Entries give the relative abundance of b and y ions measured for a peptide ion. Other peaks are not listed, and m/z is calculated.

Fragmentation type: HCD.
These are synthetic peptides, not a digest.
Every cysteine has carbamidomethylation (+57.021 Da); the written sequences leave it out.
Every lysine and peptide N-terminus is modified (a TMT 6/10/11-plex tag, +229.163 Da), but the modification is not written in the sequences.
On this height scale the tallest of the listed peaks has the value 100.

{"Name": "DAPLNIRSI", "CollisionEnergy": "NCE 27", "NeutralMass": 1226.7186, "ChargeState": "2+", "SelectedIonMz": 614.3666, "msms": [
  {"mz": 219.134, "intensity": 15, "ion": "y2"},
  {"mz": 345.197, "intensity": 74, "ion": "b1"},
  {"mz": 375.235, "intensity": 4, "ion": "y3"},
  {"mz": 416.234, "intensity": 43, "ion": "b2"},
  {"mz": 488.319, "intensity": 5, "ion": "y4"},
  {"mz": 505.303, "intensity": 100, "ion": "b7(2+)"},
  {"mz": 548.819, "intensity": 36, "ion": "b8(2+)"},
  {"mz": 602.362, "intensity": 4, "ion": "y5"},
  {"mz": 626.371, "intensity": 19, "ion": "b4"},
  {"mz": 740.414, "intensity": 28, "ion": "b5"},
  {"mz": 812.499, "intensity": 28, "ion": "y7"},
  {"mz": 853.498, "intensity": 11, "ion": "b6"},
  {"mz": 883.536, "intensity": 45, "ion": "y8"}
]}

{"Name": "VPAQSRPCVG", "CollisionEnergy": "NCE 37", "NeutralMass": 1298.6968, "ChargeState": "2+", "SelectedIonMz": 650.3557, "msms": [
  {"mz": 329.239, "intensity": 53, "ion": "b1"},
  {"mz": 335.138, "intensity": 2, "ion": "y3"},
  {"mz": 432.191, "intensity": 9, "ion": "y4"},
  {"mz": 434.764, "intensity": 8, "ion": "b6(2+)"},
  {"mz": 486.240, "intensity": 1, "ion": "y9(2+)"},
  {"mz": 497.328, "intensity": 5, "ion": "b3"},
  {"mz": 563.305, "intensity": 1, "ion": "b8(2+)"},
  {"mz": 625.387, "intensity": 6, "ion": "b4"},
  {"mz": 675.324, "intensity": 4, "ion": "y6"},
  {"mz": 712.419, "intensity": 3, "ion": "b5"},
  {"mz": 803.383, "intensity": 4, "ion": "y7"},
  {"mz": 874.420, "intensity": 6, "ion": "y8"},
  {"mz": 971.473, "intensity": 100, "ion": "y9"}
]}

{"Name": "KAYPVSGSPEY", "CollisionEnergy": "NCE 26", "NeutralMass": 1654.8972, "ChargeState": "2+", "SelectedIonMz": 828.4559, "msms": [
  {"mz": 311.124, "intensity": 3, "ion": "y2"},
  {"mz": 408.177, "intensity": 88, "ion": "y3"},
  {"mz": 495.209, "intensity": 8, "ion": "y4"},
  {"mz": 509.328, "intensity": 22, "ion": "b5(2+)"},
  {"mz": 552.230, "intensity": 2, "ion": "y5"},
  {"mz": 552.845, "intensity": 18, "ion": "b6(2+)"},
  {"mz": 581.355, "intensity": 17, "ion": "b7(2+)"},
  {"mz": 587.428, "intensity": 8, "ion": "b1"},
  {"mz": 624.871, "intensity": 100, "ion": "b8(2+)"},
  {"mz": 639.262, "intensity": 6, "ion": "y6"},
  {"mz": 658.465, "intensity": 10, "ion": "b2"},
  {"mz": 673.398, "intensity": 3, "ion": "b9(2+)"},
  {"mz": 737.919, "intensity": 89, "ion": "b10(2+)"},
  {"mz": 821.529, "intensity": 37, "ion": "b3"},
  {"mz": 835.383, "intensity": 17, "ion": "y8"},
  {"mz": 998.447, "intensity": 2, "ion": "y9"},
  {"mz": 1017.650, "intensity": 16, "ion": "b5"},
  {"mz": 1104.682, "intensity": 9, "ion": "b6"},
  {"mz": 1161.703, "intensity": 10, "ion": "b7"},
  {"mz": 1248.735, "intensity": 59, "ion": "b8"}
]}

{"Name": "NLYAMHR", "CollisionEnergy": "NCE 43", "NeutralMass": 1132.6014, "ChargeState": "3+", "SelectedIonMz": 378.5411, "msms": [
  {"mz": 156.593, "intensity": 3, "ion": "y2(2+)"},
  {"mz": 175.119, "intensity": 33, "ion": "y1"},
  {"mz": 312.178, "intensity": 9, "ion": "y2"},
  {"mz": 344.213, "intensity": 100, "ion": "b1"},
  {"mz": 443.218, "intensity": 9, "ion": "y3"},
  {"mz": 457.297, "intensity": 23, "ion": "b2"},
  {"mz": 514.255, "intensity": 10, "ion": "y4"},
  {"mz": 620.361, "intensity": 3, "ion": "b3"}
]}

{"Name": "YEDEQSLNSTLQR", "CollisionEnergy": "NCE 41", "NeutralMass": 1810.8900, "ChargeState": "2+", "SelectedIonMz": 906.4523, "msms": [
  {"mz": 175.119, "intensity": 58, "ion": "y1"},
  {"mz": 303.178, "intensity": 12, "ion": "y2"},
  {"mz": 393.234, "intensity": 33, "ion": "b1"},
  {"mz": 416.262, "intensity": 10, "ion": "y3"},
  {"mz": 517.309, "intensity": 11, "ion": "y4"},
  {"mz": 522.276, "intensity": 34, "ion": "b2"},
  {"mz": 604.341, "intensity": 13, "ion": "y5"},
  {"mz": 637.303, "intensity": 100, "ion": "b3"},
  {"mz": 718.384, "intensity": 14, "ion": "y6"},
  {"mz": 766.346, "intensity": 49, "ion": "b4"},
  {"mz": 831.468, "intensity": 12, "ion": "y7"},
  {"mz": 894.404, "intensity": 51, "ion": "b5"},
  {"mz": 918.500, "intensity": 18, "ion": "y8"},
  {"mz": 981.436, "intensity": 55, "ion": "b6"},
  {"mz": 1046.559, "intensity": 26, "ion": "y9"},
  {"mz": 1094.520, "intensity": 17, "ion": "b7"},
  {"mz": 1175.601, "intensity": 54, "ion": "y10"},
  {"mz": 1208.563, "intensity": 14, "ion": "b8"},
  {"mz": 1290.628, "intensity": 16, "ion": "y11"},
  {"mz": 1295.595, "intensity": 6, "ion": "b9"},
  {"mz": 1396.643, "intensity": 2, "ion": "b10"},
  {"mz": 1419.671, "intensity": 16, "ion": "y12"}
]}

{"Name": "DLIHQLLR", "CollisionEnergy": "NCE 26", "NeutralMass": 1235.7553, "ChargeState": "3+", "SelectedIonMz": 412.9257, "msms": [
  {"mz": 175.119, "intensity": 16, "ion": "y1"},
  {"mz": 265.176, "intensity": 2, "ion": "y4(2+)"},
  {"mz": 288.203, "intensity": 9, "ion": "y2"},
  {"mz": 333.706, "intensity": 56, "ion": "y5(2+)"},
  {"mz": 345.197, "intensity": 15, "ion": "b1"},
  {"mz": 354.716, "intensity": 31, "ion": "b4(2+)"},
  {"mz": 390.248, "intensity": 2, "ion": "y6(2+)"},
  {"mz": 401.287, "intensity": 39, "ion": "y3"},
  {"mz": 418.745, "intensity": 28, "ion": "b5(2+)"},
  {"mz": 446.790, "intensity": 5, "ion": "y7(2+)"},
  {"mz": 458.281, "intensity": 53, "ion": "b2"},
  {"mz": 475.287, "intensity": 9, "ion": "b6(2+)"},
  {"mz": 529.346, "intensity": 85, "ion": "y4"},
  {"mz": 531.829, "intensity": 2, "ion": "b7(2+)"},
  {"mz": 571.365, "intensity": 100, "ion": "b3"},
  {"mz": 666.405, "intensity": 23, "ion": "y5"},
  {"mz": 708.424, "intensity": 13, "ion": "b4"}
]}

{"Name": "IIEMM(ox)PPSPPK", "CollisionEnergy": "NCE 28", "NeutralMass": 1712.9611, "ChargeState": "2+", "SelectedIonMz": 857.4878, "msms": [
  {"mz": 343.254, "intensity": 28, "ion": "b1"},
  {"mz": 376.276, "intensity": 23, "ion": "y1"},
  {"mz": 426.263, "intensity": 13, "ion": "y6(2+)"},
  {"mz": 456.338, "intensity": 17, "ion": "b2"},
  {"mz": 473.328, "intensity": 7, "ion": "y2"},
  {"mz": 570.381, "intensity": 57, "ion": "y3"},
  {"mz": 585.381, "intensity": 27, "ion": "b3"},
  {"mz": 657.413, "intensity": 9, "ion": "y4"},
  {"mz": 716.421, "intensity": 32, "ion": "b4"},
  {"mz": 754.466, "intensity": 12, "ion": "y5"},
  {"mz": 851.519, "intensity": 100, "ion": "y6"},
  {"mz": 863.457, "intensity": 65, "ion": "b5"},
  {"mz": 960.510, "intensity": 3, "ion": "b6"},
  {"mz": 998.554, "intensity": 5, "ion": "y7"},
  {"mz": 1129.595, "intensity": 4, "ion": "y8"},
  {"mz": 1144.594, "intensity": 9, "ion": "b8"},
  {"mz": 1258.637, "intensity": 4, "ion": "y9"},
  {"mz": 1371.721, "intensity": 3, "ion": "y10"}
]}

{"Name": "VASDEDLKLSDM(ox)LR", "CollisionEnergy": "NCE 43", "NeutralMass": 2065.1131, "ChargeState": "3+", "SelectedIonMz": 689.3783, "msms": [
  {"mz": 175.119, "intensity": 100, "ion": "y1"},
  {"mz": 288.203, "intensity": 26, "ion": "y2"},
  {"mz": 329.239, "intensity": 75, "ion": "b1"},
  {"mz": 400.276, "intensity": 38, "ion": "b2"},
  {"mz": 435.238, "intensity": 11, "ion": "y3"},
  {"mz": 487.308, "intensity": 14, "ion": "b3"},
  {"mz": 602.335, "intensity": 60, "ion": "b4"},
  {"mz": 610.865, "intensity": 1, "ion": "y8(2+)"},
  {"mz": 658.877, "intensity": 37, "ion": "b8(2+)"},
  {"mz": 668.379, "intensity": 27, "ion": "y9(2+)"},
  {"mz": 715.419, "intensity": 12, "ion": "b9(2+)"},
  {"mz": 731.377, "intensity": 12, "ion": "b5"},
  {"mz": 758.935, "intensity": 4, "ion": "b10(2+)"},
  {"mz": 816.448, "intensity": 36, "ion": "b11(2+)"},
  {"mz": 846.404, "intensity": 58, "ion": "b6"},
  {"mz": 959.488, "intensity": 11, "ion": "b7"}
]}

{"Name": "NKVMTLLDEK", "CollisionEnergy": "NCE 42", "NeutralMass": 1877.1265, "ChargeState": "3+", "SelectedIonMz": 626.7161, "msms": [
  {"mz": 344.213, "intensity": 25, "ion": "b1"},
  {"mz": 351.239, "intensity": 61, "ion": "b2(2+)"},
  {"mz": 376.276, "intensity": 51, "ion": "y1"},
  {"mz": 400.773, "intensity": 67, "ion": "b3(2+)"},
  {"mz": 466.294, "intensity": 82, "ion": "b4(2+)"},
  {"mz": 505.318, "intensity": 100, "ion": "y2"},
  {"mz": 516.817, "intensity": 82, "ion": "b5(2+)"},
  {"mz": 573.359, "intensity": 34, "ion": "b6(2+)"},
  {"mz": 620.345, "intensity": 62, "ion": "y3"},
  {"mz": 629.901, "intensity": 9, "ion": "b7(2+)"},
  {"mz": 687.415, "intensity": 36, "ion": "b8(2+)"},
  {"mz": 701.471, "intensity": 17, "ion": "b2"},
  {"mz": 733.429, "intensity": 46, "ion": "y4"},
  {"mz": 751.936, "intensity": 5, "ion": "b9(2+)"},
  {"mz": 767.968, "intensity": 3, "ion": "y9(2+)"},
  {"mz": 800.539, "intensity": 15, "ion": "b3"},
  {"mz": 846.513, "intensity": 23, "ion": "y5"},
  {"mz": 931.580, "intensity": 14, "ion": "b4"},
  {"mz": 947.561, "intensity": 23, "ion": "y6"},
  {"mz": 1032.628, "intensity": 14, "ion": "b5"},
  {"mz": 1078.602, "intensity": 16, "ion": "y7"},
  {"mz": 1145.712, "intensity": 7, "ion": "b6"},
  {"mz": 1177.670, "intensity": 7, "ion": "y8"},
  {"mz": 1258.796, "intensity": 2, "ion": "b7"},
  {"mz": 1373.823, "intensity": 7, "ion": "b8"}
]}

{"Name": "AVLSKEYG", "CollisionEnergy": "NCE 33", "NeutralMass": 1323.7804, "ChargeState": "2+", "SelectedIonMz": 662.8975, "msms": [
  {"mz": 301.207, "intensity": 62, "ion": "b1"},
  {"mz": 400.276, "intensity": 61, "ion": "b2"},
  {"mz": 479.328, "intensity": 29, "ion": "b5(2+)"},
  {"mz": 513.360, "intensity": 32, "ion": "b3"},
  {"mz": 543.850, "intensity": 100, "ion": "b6(2+)"},
  {"mz": 600.392, "intensity": 12, "ion": "b4"},
  {"mz": 625.381, "intensity": 68, "ion": "b7(2+)"},
  {"mz": 725.403, "intensity": 10, "ion": "y4"},
  {"mz": 812.435, "intensity": 28, "ion": "y5"},
  {"mz": 925.519, "intensity": 30, "ion": "y6"},
  {"mz": 1024.588, "intensity": 24, "ion": "y7"}
]}

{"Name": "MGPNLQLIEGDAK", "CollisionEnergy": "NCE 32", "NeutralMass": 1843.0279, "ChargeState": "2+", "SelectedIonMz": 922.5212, "msms": [
  {"mz": 361.211, "intensity": 36, "ion": "b1"},
  {"mz": 376.276, "intensity": 23, "ion": "y1"},
  {"mz": 418.232, "intensity": 24, "ion": "b2"},
  {"mz": 447.313, "intensity": 100, "ion": "y2"},
  {"mz": 515.285, "intensity": 2, "ion": "b3"},
  {"mz": 562.340, "intensity": 6, "ion": "y3"},
  {"mz": 619.361, "intensity": 34, "ion": "y4"},
  {"mz": 629.328, "intensity": 17, "ion": "b4"},
  {"mz": 713.909, "intensity": 2, "ion": "y11(2+)"},
  {"mz": 742.412, "intensity": 23, "ion": "b5"},
  {"mz": 748.404, "intensity": 34, "ion": "y5"},
  {"mz": 861.488, "intensity": 30, "ion": "y6"},
  {"mz": 870.471, "intensity": 37, "ion": "b6"},
  {"mz": 974.572, "intensity": 24, "ion": "y7"},
  {"mz": 983.555, "intensity": 28, "ion": "b7"},
  {"mz": 1096.639, "intensity": 20, "ion": "b8"},
  {"mz": 1102.631, "intensity": 17, "ion": "y8"},
  {"mz": 1215.715, "intensity": 7, "ion": "y9"},
  {"mz": 1225.681, "intensity": 19, "ion": "b9"},
  {"mz": 1282.703, "intensity": 3, "ion": "b10"},
  {"mz": 1329.758, "intensity": 3, "ion": "y10"},
  {"mz": 1397.730, "intensity": 47, "ion": "b11"},
  {"mz": 1426.810, "intensity": 9, "ion": "y11"},
  {"mz": 1468.767, "intensity": 6, "ion": "b12"},
  {"mz": 1483.832, "intensity": 19, "ion": "y12"}
]}

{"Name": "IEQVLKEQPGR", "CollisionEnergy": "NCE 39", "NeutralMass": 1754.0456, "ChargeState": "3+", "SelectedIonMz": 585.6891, "msms": [
  {"mz": 175.119, "intensity": 64, "ion": "y1"},
  {"mz": 232.140, "intensity": 7, "ion": "y2"},
  {"mz": 329.193, "intensity": 64, "ion": "y3"},
  {"mz": 343.254, "intensity": 50, "ion": "b1"},
  {"mz": 457.252, "intensity": 46, "ion": "y4"},
  {"mz": 472.297, "intensity": 73, "ion": "b2"},
  {"mz": 528.822, "intensity": 11, "ion": "y7(2+)"},
  {"mz": 578.356, "intensity": 6, "ion": "y8(2+)"},
  {"mz": 585.387, "intensity": 38, "ion": "b6(2+)"},
  {"mz": 586.294, "intensity": 19, "ion": "y5"},
  {"mz": 600.355, "intensity": 100, "ion": "b3"},
  {"mz": 642.385, "intensity": 11, "ion": "y9(2+)"},
  {"mz": 649.908, "intensity": 37, "ion": "b7(2+)"},
  {"mz": 699.424, "intensity": 66, "ion": "b4"},
  {"mz": 706.907, "intensity": 30, "ion": "y10(2+)"},
  {"mz": 713.937, "intensity": 22, "ion": "b8(2+)"},
  {"mz": 762.464, "intensity": 2, "ion": "b9(2+)"},
  {"mz": 812.508, "intensity": 34, "ion": "b5"},
  {"mz": 943.552, "intensity": 14, "ion": "y6"},
  {"mz": 1056.636, "intensity": 23, "ion": "y7"},
  {"mz": 1155.705, "intensity": 8, "ion": "y8"},
  {"mz": 1283.763, "intensity": 8, "ion": "y9"},
  {"mz": 1412.806, "intensity": 9, "ion": "y10"}
]}